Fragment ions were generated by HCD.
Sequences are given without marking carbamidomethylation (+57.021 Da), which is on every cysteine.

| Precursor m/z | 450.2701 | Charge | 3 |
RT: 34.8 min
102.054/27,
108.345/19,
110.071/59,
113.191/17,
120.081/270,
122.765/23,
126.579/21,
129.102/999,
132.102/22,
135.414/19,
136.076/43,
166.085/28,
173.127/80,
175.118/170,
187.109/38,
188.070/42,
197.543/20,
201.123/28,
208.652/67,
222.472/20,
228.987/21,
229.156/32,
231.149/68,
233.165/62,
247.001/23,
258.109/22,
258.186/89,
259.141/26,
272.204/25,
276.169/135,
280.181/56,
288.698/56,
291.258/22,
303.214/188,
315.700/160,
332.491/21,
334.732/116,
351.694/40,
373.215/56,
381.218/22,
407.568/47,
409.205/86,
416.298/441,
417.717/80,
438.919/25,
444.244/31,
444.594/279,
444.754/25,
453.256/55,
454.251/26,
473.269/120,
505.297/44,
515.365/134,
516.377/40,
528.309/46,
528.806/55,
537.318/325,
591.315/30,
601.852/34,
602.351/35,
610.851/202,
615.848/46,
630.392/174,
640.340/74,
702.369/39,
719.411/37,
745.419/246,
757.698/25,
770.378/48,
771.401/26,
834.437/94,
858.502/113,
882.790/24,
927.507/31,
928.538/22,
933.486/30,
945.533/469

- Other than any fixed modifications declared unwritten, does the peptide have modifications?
  No reportable modification.

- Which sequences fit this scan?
  #1 KFKSLDDVIKR	secure, 99%

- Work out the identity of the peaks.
  120.08  imm F
173.13  int. SL-CO
175.12  y1
201.12  int. SL
208.65  y3 2+
258.19  y4 2+
259.14  b2-NH3
276.17  b2
303.21  y2
315.70  y5 2+
351.69  b6-NH3 2+
373.22  y6 2+
407.57  y10 3+
409.21  b7-NH3 2+
416.30  y3
417.72  b7 2+
444.24  int. KSLD
444.59  p-NH3 3+
473.27  y8 2+
515.37  y4
528.31  y9-H2O 2+
528.81  y9-NH3 2+
537.32  y9 2+
601.85  y10-H2O 2+
602.35  y10-H2O 2+ isotope
610.85  y10 2+
630.39  y5
719.41  b6
745.42  y6
834.44  b7
858.50  y7
945.53  y8